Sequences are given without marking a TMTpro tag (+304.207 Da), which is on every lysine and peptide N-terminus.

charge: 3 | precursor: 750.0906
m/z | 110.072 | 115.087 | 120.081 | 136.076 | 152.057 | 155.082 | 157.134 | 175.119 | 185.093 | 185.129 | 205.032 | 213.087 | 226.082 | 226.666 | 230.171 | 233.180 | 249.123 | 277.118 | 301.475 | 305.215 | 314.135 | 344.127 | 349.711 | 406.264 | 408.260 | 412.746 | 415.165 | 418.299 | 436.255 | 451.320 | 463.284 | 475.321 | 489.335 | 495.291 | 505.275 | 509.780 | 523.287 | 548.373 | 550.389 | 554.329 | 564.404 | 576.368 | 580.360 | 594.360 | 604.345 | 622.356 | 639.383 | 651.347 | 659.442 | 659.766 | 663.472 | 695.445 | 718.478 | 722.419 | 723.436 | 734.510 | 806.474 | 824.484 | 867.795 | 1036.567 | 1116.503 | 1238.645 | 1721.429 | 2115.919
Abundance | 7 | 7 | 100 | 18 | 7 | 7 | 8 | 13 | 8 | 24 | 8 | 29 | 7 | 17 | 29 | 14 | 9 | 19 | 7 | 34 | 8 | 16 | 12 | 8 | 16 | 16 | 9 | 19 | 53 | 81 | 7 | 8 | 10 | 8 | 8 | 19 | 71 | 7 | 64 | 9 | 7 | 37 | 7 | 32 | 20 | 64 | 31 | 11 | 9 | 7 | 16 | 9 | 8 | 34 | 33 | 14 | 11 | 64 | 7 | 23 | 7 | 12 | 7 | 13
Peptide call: TGLFTPDMAFEAIVK (99%)
Modified residues: only the fixed ones
Elemental formula: C92[13C]14H168N18[15N]4O28S
Monoisotopic mass: 2247.2470 Da
Mass error: +1.3 ppm
Bonds covered: 11 of 14
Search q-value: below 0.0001
Matched peaks: [(120.08, "immonium F"), (451.32, "y1"), (824.48, "b5"), (550.39, "y2"), (576.37, "b3"), (305.22, "intact tag"), (723.44, "b4"), (1036.57, "b7"), (344.13, "PDM internal"), (663.47, "y3"), (734.51, "y4"), (1238.65, "b9"), (806.47, "b5-H2O"), (415.17, "PDMA internal"), (695.45, "a4"), (314.14, "TPD internal"), (406.26, "b1"), (548.37, "a3"), (463.28, "b2")]

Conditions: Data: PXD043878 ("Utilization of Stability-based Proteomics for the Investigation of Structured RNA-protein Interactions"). Species: Homo sapiens. The sample: strain: LNCaP; material: nuclear lysate. Digestion: trypsin. The fragmentation method was HCD, and the measurements were made on Orbitrap Exploris 480.